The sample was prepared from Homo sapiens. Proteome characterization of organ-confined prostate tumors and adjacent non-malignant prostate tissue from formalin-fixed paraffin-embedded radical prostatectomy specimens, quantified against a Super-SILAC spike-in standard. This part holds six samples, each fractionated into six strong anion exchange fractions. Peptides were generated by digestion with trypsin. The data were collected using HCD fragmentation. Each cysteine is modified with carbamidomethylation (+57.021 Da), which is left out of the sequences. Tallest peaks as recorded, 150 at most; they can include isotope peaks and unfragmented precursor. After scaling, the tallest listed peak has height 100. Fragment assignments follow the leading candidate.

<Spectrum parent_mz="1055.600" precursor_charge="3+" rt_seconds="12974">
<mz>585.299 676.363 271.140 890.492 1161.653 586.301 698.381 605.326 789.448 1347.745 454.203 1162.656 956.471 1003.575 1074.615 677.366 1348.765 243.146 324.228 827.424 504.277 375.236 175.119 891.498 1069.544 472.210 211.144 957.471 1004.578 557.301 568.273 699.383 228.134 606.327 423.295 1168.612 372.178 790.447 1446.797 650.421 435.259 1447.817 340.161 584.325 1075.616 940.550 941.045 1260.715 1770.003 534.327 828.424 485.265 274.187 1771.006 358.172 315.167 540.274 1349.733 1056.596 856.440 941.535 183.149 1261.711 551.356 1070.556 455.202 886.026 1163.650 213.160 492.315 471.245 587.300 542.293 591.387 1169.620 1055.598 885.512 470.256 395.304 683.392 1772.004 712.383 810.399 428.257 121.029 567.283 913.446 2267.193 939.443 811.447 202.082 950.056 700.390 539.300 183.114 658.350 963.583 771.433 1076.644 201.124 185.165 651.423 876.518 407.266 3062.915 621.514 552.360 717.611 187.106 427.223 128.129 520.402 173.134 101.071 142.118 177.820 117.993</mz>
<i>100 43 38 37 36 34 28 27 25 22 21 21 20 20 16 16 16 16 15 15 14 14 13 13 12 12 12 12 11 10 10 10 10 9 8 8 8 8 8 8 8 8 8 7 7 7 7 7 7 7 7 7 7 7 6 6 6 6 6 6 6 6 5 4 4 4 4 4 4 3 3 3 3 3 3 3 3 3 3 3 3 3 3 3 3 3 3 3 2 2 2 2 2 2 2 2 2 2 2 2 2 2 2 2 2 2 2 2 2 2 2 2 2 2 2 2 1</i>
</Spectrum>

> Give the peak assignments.
mz,ion
175.119,y(1)+
274.187,y(2)+
375.236,y(3)+
504.277,y(4)+
605.326,y(5)+
676.363,y(6)+
789.448,y(7)+
890.492,y(8)+
1003.575,y(9)+
1074.615,y(10)+
1161.653,y(11)+
1260.715,y(12)+
1347.745,y(13)+
1446.797,y(14)+
885.512,y(17)++
271.140,b(3)+
358.172,b(4)+
472.210,b(5)+
585.299,b(6)+
698.381,b(7)+
827.424,b(8)+
956.471,b(9)+
1069.544,b(10)+
1168.612,b(11)+
658.350,y(6)-H2O+
771.433,y(7)-H2O+
876.518,y(17)-H2O++
940.550,y(18)-H2O++
340.161,b(4)-H2O+
454.203,b(5)-H2O+
567.283,b(6)-H2O+
568.273,b(6)-NH3+
810.399,b(8)-NH3+
939.443,b(9)-NH3+
243.146,a(3)+
557.301,a(6)+
1055.598,parent+++
183.114,IS-H2O internal
183.149,PL-CO internal
185.165,LV-CO internal
187.106,VS internal
201.124,IS internal
202.082,SN internal
211.144,PL internal
213.160,LV internal
228.134,NI internal
315.167,ISN internal
324.228,PLL internal
372.178,LEE internal
423.295,PLLV internal
471.245,EELV internal
101.071,imm. Q
455.202,b(5)-H2O+ 13C
586.301,b(6)+ 13C
587.300,b(6)+ 13C2
606.327,y(5)+ 13C
677.366,y(6)+ 13C
699.383,b(7)+ 13C
700.390,b(7)+ 13C2
790.447,y(7)+ 13C
828.424,b(8)+ 13C
891.498,y(8)+ 13C
941.045,y(18)-H2O++ 13C
957.471,b(9)+ 13C
1004.578,y(9)+ 13C
1070.556,b(10)+ 13C
1075.616,y(10)+ 13C
1162.656,y(11)+ 13C
1163.650,y(11)+ 13C2
1169.620,b(11)+ 13C
1261.711,y(12)+ 13C

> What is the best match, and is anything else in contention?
{"[Carbamyl]-GGISNILEELVVQPLLVSVSALTLATETVR": 0.99}

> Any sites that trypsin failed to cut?
No, none.

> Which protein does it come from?
T-complex protein 1 subunit delta (CCT4, P50991), residues 498 to 527.

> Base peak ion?
The peak at m/z 585.299 comes from b(6)+, that is, the first 6 residues (GGISNI), charge 1+.